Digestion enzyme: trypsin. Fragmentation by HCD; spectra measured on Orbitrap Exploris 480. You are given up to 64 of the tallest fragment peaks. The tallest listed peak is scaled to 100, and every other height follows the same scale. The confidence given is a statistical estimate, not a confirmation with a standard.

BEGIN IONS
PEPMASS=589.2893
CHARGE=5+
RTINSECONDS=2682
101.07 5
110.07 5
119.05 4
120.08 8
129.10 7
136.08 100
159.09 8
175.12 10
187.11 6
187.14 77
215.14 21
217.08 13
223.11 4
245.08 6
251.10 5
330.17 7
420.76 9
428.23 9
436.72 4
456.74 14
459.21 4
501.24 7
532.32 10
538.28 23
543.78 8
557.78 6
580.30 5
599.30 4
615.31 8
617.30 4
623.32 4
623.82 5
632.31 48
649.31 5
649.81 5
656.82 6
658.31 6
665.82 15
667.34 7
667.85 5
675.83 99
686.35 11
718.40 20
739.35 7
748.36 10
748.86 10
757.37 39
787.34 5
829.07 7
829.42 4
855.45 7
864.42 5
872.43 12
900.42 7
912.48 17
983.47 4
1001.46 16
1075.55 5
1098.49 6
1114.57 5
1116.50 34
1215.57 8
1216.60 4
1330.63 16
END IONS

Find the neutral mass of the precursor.
The value is 2941.410 Da, the product of (m/z − 1.00728) and 5.

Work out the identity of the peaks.
y1 +R: 175.12
y4 +TQK: 532.32
y5 +W: 718.40
y6 +H: 855.45
y6(2+): 428.23
y7 +G: 912.48
y7(2+): 456.74
y8 +Y: 1075.55
y8(2+): 538.28
y10(2+) +ST: 632.31
y11(2+) +S: 675.83
y12(2+) +Y: 757.37
y14(2+) +DV: 864.42
b2 +TI: 215.14
b3 +D: 330.17
b4 +E: 459.21
b7 +WAR: 872.43
b7(2+): 436.72
b8 +E: 1001.46
b8(2+): 501.24
b9 +I: 1114.57
b9(2+): 557.78
b11 +TD: 1330.63
b11(2+): 665.82
y10-18(2+): 623.32
y12-18(2+): 748.36
y12-17(2+): 748.86
b8-18: 983.47
b10-18(2+): 599.30
b11-18(2+): 656.82
a2: 187.14
int. TD: 217.08
int. YS-28: 223.11
int. DE: 245.08
int. YS: 251.10
Imm-Q: 101.07
Imm-H: 110.07
Imm-Y: 136.08
Imm-W: 159.09
y10-18(2+) 13C: 623.82

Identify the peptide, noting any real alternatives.
TIDEWAREITDVYSSTYGHWTQKR
Estimated confidence: 99%

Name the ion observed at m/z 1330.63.
The peak at m/z 1330.63 is b11: the first 11 residues (TIDEWAREITD), charge 1+.

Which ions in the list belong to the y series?
y1, y4, y5, y6, y7, y8, y10, y11, y12 and y14.